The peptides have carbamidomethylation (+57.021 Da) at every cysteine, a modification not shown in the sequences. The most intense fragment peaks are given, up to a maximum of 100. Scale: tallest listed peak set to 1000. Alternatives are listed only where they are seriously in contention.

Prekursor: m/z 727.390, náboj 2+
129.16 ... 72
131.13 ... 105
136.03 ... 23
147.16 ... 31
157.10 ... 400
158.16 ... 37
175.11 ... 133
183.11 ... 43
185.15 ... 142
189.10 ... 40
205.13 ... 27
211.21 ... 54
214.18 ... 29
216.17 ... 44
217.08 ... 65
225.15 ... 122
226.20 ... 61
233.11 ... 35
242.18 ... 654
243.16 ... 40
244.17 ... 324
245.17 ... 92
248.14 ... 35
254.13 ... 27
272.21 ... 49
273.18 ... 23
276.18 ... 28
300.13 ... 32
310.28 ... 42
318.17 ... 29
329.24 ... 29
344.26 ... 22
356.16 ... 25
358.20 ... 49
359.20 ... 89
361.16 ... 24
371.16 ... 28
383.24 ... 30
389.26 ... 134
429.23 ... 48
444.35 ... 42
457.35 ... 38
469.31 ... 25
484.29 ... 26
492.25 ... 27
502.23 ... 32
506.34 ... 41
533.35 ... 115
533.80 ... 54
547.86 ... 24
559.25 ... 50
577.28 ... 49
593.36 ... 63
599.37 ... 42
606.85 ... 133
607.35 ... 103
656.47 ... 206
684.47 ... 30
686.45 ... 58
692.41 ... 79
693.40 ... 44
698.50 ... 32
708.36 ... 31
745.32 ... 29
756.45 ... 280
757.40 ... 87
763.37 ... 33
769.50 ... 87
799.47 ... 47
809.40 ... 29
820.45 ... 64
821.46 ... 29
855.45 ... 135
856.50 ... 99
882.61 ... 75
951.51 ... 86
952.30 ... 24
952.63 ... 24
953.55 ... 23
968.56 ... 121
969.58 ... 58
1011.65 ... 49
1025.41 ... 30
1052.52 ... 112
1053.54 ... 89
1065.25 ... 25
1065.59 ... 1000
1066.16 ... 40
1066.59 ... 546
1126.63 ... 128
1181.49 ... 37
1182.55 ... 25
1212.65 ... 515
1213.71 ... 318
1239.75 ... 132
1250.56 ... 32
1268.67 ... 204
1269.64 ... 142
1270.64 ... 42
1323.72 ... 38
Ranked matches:
- IQFPLVYTTTDR, 99%
Mods: none
Elemental formula: C67H104N16O20
Explained intensity: 49%
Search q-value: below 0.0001
Protein match: phenylalanine--tRNA ligase (Nmar_1488, A9A4T0)
Neutral mass: 1452.765 Da
Labelled peaks:
  136.03 imm Y
  157.10 y1-H2O
  175.11 y1
  214.18 a2
  225.15 b2-NH3
  242.18 b2
  272.21 y2-H2O
  361.16 a3
  371.16 b3-H2O
  389.26 b3
  469.31 b4-NH3
  492.25 y4
  533.35 y9++
  593.36 y5
  599.37 b5
  606.85 y10++
  698.50 b6
  756.45 y6
  757.40 y6 M+1
  855.45 y7
  951.51 y8-NH3
  968.56 y8
  969.58 y8 M+1
  1065.59 y9
  1212.65 y10
  1213.71 y10 M+1
  1323.72 y11-NH3

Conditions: organism=Nitrosopumilus maritimus SCM1. Conditions of this sample: strain: SCM1; material: whole cells; medium: trace metal clean medium with 1 mM ammonia. The proteins had been digested by trypsin. MS used: Orbitrap Fusion. The fragment scans are low resolution (about ±0.5 m/z).